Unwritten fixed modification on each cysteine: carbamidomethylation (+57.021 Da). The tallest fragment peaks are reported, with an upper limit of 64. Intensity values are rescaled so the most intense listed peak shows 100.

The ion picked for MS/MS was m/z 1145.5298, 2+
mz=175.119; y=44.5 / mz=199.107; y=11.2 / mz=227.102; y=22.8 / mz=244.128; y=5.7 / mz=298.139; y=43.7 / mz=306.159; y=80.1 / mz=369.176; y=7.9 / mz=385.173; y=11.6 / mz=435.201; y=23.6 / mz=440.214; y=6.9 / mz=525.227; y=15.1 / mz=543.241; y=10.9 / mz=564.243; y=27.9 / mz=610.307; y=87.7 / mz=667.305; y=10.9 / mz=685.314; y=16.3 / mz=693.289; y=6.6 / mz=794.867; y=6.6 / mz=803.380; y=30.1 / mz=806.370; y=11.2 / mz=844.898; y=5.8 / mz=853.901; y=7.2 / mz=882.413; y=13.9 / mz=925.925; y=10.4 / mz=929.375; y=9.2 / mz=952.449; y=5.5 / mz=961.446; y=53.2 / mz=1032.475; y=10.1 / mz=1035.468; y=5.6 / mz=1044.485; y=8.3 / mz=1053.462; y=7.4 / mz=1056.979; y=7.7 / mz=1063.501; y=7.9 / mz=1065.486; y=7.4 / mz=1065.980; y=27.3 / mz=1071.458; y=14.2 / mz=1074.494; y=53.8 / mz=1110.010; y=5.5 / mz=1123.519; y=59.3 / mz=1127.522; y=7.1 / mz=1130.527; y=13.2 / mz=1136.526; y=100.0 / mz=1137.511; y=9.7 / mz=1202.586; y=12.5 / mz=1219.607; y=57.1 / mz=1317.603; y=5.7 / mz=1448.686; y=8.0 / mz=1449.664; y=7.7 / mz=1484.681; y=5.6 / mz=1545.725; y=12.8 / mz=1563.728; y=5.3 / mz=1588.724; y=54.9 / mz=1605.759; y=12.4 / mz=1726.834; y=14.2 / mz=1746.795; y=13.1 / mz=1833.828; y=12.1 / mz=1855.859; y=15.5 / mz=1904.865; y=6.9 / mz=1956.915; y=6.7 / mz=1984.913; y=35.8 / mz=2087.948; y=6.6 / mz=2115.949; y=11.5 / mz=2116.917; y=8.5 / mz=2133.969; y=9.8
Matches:
  AAPEASGTPSSDAVSRLEEEMR, probability 99%
Molecular formula: C92H152N28O38S; Precursor error: -4.0 ppm; Matched intensity: 76%; Bond coverage: 14 of 21; Protein match: Coronin-1A (CORO1A, P31146); Residues: 417-438; Species: Homo sapiens; Precursor neutral mass: 2289.045 Da; Order not fixed by the main ion series: P3-E4, P9-D12, A13-R16
Interpreted peaks: 175.119 is y1; 306.159 is y2; 435.201 is y3; 564.243 is y4; 693.289 is y5; 806.370 is y6; 1219.607 is y10; 1605.759 is y14; 803.380 is y14++; 853.901 is y15++; 882.413 is y16++; 925.925 is y17++; 961.446 is y18++; 1074.494 is y20++; 1110.010 is y21++; 369.176 is b4; 440.214 is b5; 685.314 is b8; 1071.458 is b12; 1484.681 is b16; 1726.834 is b18; 1855.859 is b19; 1984.913 is b20; 2115.949 is b21; 1032.475 is y8-NH3; 1202.586 is y10-NH3; 1317.603 is y11-NH3; 1588.724 is y14-NH3; 794.867 is y14-NH3++; 844.898 is y15-H2O++; 1746.795 is y16-NH3; 1833.828 is y17-NH3; 1904.865 is y18-NH3; 952.449 is y18-H2O++; 1065.486 is y20-H2O++; 1065.980 is y20-NH3++; 667.305 is b8-H2O; 1956.915 is a20; 2087.948 is a21; 1136.526 is prec-H2O++; 199.107 is TP internal; 227.102 is PE internal; 298.139 is APE internal; 385.173 is PEAS internal; 543.241 is PEASGT internal

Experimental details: Source species: Homo sapiens. Enzymatic digestion was performed using trypsin. The experiment used HCD for fragmentation.